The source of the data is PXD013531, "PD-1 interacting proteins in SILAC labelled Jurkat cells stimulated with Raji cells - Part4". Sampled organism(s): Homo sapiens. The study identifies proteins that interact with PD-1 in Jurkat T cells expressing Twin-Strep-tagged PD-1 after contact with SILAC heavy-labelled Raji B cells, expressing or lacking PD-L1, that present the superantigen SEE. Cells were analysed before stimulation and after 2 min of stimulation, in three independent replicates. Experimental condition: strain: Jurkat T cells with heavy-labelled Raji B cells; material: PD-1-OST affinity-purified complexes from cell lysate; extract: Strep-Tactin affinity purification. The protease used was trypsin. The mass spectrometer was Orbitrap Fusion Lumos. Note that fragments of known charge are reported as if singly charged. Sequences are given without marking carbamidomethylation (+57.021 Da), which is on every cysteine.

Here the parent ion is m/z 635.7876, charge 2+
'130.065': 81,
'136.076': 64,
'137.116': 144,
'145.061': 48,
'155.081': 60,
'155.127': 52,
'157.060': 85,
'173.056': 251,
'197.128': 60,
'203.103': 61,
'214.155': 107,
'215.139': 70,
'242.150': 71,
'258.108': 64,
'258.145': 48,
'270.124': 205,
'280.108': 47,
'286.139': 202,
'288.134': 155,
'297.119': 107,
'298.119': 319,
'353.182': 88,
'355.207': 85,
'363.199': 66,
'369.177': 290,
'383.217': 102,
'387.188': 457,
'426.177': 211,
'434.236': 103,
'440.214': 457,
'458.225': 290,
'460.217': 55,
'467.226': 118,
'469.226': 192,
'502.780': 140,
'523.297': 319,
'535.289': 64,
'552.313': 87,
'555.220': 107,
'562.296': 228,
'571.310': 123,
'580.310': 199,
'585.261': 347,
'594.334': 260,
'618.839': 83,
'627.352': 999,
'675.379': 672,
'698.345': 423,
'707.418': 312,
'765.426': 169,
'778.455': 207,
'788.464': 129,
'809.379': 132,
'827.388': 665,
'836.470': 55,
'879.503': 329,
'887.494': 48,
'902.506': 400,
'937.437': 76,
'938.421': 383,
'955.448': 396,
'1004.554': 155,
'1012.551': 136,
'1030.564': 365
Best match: EWQELDDAEK(+8) (0.99)
Modifications: a heavy SILAC label on K10
Formula: C48[13C]6H79N11[15N]2O22
Calculated monoisotopic mass: 1269.5605 Da
Mass error: +0.1 ppm
Share of listed intensity explained: 29%
Cleavages seen: 6 of 9
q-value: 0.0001
Organism: Homo sapiens
Neutral mass: 1269.561 Da
Fragment matches: {"137.12": "y1-18", "155.13": "y1", "288.13": "a2", "298.12": "b2-18", "355.21": "y3", "426.18": "b3-18", "469.23": "y8-18^2", "555.22": "b4-18", "585.26": "y5", "698.35": "y6", "809.38": "y7-18", "827.39": "y7", "937.44": "y8-18", "938.42": "y8-17", "955.45": "y8"}